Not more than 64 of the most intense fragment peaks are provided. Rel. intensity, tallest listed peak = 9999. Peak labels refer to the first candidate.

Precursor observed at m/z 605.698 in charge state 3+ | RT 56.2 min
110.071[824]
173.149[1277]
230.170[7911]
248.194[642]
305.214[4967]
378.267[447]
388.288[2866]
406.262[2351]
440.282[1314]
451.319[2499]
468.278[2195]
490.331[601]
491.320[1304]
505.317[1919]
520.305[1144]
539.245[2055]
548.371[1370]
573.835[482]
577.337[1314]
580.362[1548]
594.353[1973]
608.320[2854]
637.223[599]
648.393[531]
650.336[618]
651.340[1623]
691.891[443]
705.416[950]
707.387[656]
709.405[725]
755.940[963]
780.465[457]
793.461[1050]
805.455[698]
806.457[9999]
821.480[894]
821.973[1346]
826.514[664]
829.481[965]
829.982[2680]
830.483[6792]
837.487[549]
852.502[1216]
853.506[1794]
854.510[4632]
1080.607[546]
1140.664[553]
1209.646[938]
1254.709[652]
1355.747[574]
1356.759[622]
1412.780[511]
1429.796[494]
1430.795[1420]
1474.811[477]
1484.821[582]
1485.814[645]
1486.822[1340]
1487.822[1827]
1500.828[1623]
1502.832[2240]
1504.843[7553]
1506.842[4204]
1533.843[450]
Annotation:
305.214  cleaved tag
378.267  a1
406.262  b1
451.319  y1
505.317  b4²⁺
520.305  b2
580.362  y2
648.393  y6²⁺
705.416  y7²⁺
709.405  y3
806.457  y4
Assignment: [+304.2071]-TNGK[+304.2071]PEEK[+304.2071]
Probability correct: 99%
Chemical formula: C61[13C]21H138N14[15N]6O24
Bond coverage: 6 of 7
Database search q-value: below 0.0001
Protein: Centrosomal protein of 170 kDa (CEP170, Q5SW79)
Position in protein: 196-203
Taxon: Homo sapiens

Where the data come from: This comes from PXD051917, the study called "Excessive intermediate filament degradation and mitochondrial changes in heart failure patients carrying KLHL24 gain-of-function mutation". The sample was sourced from Homo sapiens. Digestion protease: trypsin. Data were collected with HCD fragmentation on Orbitrap Exploris 480.